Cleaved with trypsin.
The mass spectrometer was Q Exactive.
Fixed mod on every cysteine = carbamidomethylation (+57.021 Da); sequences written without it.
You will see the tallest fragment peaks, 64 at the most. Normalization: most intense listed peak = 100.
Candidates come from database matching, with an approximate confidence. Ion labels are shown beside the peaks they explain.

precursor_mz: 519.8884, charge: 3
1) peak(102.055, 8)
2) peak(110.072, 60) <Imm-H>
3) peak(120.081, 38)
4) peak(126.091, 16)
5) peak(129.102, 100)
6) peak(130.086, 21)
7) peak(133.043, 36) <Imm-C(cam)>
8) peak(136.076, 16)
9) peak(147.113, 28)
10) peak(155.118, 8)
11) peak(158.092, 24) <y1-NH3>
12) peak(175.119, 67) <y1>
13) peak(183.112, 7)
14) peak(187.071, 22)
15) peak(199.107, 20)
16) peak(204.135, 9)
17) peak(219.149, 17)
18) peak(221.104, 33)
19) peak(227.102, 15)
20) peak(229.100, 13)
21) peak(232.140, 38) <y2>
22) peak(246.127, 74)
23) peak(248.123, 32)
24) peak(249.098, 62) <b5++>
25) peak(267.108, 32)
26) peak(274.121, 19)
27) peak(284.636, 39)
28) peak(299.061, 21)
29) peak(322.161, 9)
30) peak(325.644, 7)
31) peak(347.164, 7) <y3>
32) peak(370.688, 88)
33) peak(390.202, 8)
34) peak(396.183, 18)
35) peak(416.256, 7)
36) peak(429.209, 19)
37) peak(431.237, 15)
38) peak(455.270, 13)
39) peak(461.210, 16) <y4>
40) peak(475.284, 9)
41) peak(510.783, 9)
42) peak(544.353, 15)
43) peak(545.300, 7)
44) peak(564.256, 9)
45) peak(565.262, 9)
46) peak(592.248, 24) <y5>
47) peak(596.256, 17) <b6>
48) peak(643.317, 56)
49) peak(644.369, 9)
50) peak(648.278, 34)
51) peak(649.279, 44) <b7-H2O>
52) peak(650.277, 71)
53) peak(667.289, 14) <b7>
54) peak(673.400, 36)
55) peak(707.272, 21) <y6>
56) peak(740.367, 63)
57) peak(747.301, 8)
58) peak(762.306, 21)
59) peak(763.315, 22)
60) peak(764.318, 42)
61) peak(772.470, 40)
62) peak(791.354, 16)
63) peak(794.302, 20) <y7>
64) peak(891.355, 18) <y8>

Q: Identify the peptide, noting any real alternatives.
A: AGAHCVAPSDMNDGR, very high